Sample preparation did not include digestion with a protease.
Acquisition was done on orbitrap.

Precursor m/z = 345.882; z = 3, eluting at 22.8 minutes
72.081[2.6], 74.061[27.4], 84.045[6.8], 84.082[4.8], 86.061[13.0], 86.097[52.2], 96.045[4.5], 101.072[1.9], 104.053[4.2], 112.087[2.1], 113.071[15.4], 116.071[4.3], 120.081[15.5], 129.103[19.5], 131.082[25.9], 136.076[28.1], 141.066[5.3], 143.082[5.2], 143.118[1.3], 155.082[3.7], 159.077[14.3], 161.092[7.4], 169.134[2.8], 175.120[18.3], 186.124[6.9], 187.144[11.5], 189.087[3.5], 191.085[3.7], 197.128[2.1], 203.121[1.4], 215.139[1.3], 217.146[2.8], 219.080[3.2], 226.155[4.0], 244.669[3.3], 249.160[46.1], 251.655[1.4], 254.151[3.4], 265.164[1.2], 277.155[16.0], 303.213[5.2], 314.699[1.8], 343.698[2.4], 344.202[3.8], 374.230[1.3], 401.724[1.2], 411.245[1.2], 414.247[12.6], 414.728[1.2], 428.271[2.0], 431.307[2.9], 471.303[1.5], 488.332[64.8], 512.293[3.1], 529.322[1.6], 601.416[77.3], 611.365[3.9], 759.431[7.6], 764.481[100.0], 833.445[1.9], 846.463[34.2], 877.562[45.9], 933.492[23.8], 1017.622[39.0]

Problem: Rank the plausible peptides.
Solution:
  GTIYIGKKR (prob. 99%)

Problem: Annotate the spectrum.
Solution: 74.061 is T immonium; 84.082 is K-NH3 immonium; 86.097 is L/I immonium; 112.087 is R-NH3 immonium; 131.082 is a2; 136.076 is Y immonium; 141.066 is b2-H2O; 159.077 is b2; 175.120 is y1; 186.124 is GK internal; 187.144 is TI-CO internal; 197.128 is TI-H2O internal; 215.139 is TI internal; 244.669 is y4 2+; 249.160 is IY-CO internal; 254.151 is b3-H2O; 277.155 is IY internal; 303.213 is y2; 374.230 is y6-NH3 2+; 431.307 is y3; 471.303 is y4-NH3; 488.332 is y4; 601.416 is y5; 764.481 is y6; 877.562 is y7

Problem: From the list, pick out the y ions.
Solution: y1, y2, y3, y4, y5, y6 and y7.